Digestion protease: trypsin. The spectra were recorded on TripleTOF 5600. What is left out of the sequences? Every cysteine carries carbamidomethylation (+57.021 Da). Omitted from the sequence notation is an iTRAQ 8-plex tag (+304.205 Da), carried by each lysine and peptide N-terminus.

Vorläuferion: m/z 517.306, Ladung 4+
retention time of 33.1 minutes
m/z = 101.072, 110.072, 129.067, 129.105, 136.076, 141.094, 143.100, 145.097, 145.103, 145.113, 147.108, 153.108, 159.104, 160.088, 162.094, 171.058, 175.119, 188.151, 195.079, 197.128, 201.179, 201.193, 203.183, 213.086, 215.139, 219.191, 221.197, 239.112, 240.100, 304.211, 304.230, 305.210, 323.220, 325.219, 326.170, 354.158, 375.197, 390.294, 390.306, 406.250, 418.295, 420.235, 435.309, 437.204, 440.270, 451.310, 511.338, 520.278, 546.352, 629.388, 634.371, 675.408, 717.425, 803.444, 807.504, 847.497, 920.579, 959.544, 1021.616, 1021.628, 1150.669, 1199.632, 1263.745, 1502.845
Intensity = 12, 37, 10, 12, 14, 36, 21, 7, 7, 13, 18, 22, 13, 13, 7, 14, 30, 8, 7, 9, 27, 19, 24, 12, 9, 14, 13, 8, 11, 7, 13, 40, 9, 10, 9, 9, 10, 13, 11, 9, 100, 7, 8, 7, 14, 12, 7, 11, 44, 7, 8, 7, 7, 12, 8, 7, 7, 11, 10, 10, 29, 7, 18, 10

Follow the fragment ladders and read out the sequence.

Given a precursor m/z of 517.306 and a charge of 4+, the neutral mass equals 2065.195 Da.

Reading the y ions from the C-terminus, with water plus a proton (19.018) as the start:
y1 175.119: +156.101 = R
y3 375.197: +200.078 = maybe A + E; order not shown
y4 807.504: +432.307 = K(+304.21)
y5 920.579: +113.075 = L/I
y6 1021.628: +101.049 = T
y7 1150.669: +129.041 = E
y8 1263.745: +113.076 = L/I
From the final y ion to the whole peptide (MH+): 802.46 = a stretch that the mass alone does not identify

b ladder from the N-terminus, baseline proton = 1.007:
b1 418.295: +417.288 = L/I with the terminal +304.21
b2 546.352: +128.057 = Q
b4 803.444: +257.092 = maybe C(+57.02) + P, or E + Q; order not shown

These steps get as far as LQ(257.092 Da)LETLK(200.078 Da)R, leaving the gaps open. L is written for L/I.

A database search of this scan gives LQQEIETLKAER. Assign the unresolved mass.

QE weighs 257.101, for the gap of 257.092.
AE weighs 200.080, for the gap of 200.078.
Its calculated mass is 2065.199 Da, and the precursor gives 2065.195.

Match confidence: firm, 99%
Annotated peaks: 175.119 (y1+), 305.210 (tag ion), 375.197 (y3+), 418.295 (b1+), 546.352 (b2+), 803.444 (b4+), 807.504 (y4+), 920.579 (y5+), 1021.628 (y6+), 1150.669 (y7+), 1263.745 (y8+), 1502.845 (y10-H2O+)